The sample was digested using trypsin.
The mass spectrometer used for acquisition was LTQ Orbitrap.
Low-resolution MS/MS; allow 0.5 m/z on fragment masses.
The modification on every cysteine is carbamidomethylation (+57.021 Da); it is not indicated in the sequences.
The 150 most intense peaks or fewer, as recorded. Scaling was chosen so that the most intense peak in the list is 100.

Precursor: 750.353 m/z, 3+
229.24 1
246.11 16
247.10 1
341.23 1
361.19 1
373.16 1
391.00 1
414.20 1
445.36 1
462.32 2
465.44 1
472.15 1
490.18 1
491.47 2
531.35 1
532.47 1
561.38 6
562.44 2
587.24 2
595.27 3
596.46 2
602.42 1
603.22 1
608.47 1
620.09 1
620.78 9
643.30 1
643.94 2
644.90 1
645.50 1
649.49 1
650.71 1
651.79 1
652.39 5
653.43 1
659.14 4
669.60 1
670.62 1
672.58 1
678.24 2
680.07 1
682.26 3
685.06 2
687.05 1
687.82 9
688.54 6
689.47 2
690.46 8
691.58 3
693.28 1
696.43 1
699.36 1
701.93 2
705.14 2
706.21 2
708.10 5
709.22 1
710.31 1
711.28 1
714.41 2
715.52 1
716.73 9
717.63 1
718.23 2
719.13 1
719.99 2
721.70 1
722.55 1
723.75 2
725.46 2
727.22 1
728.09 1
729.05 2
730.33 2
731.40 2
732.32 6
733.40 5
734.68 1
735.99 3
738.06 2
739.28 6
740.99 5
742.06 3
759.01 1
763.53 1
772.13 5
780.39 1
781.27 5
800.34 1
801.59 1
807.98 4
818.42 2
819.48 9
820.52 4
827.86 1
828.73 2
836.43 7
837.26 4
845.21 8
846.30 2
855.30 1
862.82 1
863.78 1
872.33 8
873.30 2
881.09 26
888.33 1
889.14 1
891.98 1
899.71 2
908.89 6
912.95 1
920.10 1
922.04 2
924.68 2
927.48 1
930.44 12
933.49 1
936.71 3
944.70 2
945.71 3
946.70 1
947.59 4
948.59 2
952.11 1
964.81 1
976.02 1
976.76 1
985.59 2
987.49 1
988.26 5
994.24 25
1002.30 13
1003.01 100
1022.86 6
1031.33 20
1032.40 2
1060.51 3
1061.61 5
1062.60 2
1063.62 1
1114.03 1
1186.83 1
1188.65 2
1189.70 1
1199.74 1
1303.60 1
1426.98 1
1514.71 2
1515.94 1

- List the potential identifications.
  GMSDVAQEKNKNQEESIDAR [99%]

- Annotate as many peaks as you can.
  [(246.11, "y2"), (620.78, "y16 3+"), (687.82, "y18 3+"), (690.46, "y6"), (691.58, "y6 13C"), (716.73, "y12 2+"), (781.27, "y13 2+"), (819.48, "y7"), (820.52, "y7 13C"), (845.21, "y14 2+ or b15 2+"), (930.44, "y16 2+ or y8-NH3"), (947.59, "y8"), (948.59, "y8 13C"), (994.24, "b18-NH3 2+"), (1002.30, "b18 2+"), (1031.33, "y18 2+"), (1060.51, "b10"), (1061.61, "y9"), (1062.60, "y9 13C"), (1188.65, "b11")]